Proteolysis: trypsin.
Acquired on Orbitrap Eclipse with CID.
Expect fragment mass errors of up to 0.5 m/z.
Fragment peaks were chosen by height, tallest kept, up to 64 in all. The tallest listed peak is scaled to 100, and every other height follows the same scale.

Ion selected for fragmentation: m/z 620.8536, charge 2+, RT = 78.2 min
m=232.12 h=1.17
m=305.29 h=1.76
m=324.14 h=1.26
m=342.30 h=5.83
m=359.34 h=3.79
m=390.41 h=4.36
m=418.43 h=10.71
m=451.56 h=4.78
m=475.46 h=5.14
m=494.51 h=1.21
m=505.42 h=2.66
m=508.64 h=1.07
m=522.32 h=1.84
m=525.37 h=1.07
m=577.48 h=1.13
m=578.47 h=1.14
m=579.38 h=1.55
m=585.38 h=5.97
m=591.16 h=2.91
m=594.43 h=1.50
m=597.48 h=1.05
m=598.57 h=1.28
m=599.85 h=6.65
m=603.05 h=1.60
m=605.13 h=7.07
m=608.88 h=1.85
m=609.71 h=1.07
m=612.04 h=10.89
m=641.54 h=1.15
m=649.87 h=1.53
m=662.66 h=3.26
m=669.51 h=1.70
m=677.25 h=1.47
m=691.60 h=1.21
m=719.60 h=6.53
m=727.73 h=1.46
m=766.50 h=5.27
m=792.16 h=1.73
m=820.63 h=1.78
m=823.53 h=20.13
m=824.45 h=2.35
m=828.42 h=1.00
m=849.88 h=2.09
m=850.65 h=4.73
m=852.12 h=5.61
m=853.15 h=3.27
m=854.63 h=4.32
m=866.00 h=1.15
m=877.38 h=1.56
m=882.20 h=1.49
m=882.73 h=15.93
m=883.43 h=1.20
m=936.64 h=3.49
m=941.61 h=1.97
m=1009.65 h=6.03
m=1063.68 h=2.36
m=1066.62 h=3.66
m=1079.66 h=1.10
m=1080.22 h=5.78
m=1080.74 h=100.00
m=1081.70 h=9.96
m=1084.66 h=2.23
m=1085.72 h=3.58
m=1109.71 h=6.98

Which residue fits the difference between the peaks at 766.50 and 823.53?
That is a gap of 57.03, so it matches glycine (G) (residue mass 57.02).

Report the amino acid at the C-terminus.
R = arginine.

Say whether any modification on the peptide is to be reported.
Yes; a TMTpro tag on the N-terminus.

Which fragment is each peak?
m/z 359.34: y3 +PSR
m/z 766.50: y6 +PFY
m/z 823.53: y7 +G
m/z 418.43: b1 +[+304.2071]-L
m/z 475.46: b2 +G
m/z 719.60: b4 +PF
m/z 882.73: b5 +Y
m/z 1066.62: b7 +PS
m/z 342.30: y3-NH3
m/z 505.42: y4-NH3
m/z 390.41: a1
m/z 854.63: a5
m/z 612.04: parent-H2O++
m/z 824.45: y7 isotope

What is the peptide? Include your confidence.
[+304.2071]-LGPFYPSR
Assignment confidence: 99%

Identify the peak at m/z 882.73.
Peak m/z 882.73 -> b5: the first 5 residues (LGPFY), charge 1+.

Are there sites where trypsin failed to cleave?
Zero.

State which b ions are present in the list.
b1, b2, b4, b5 and b7.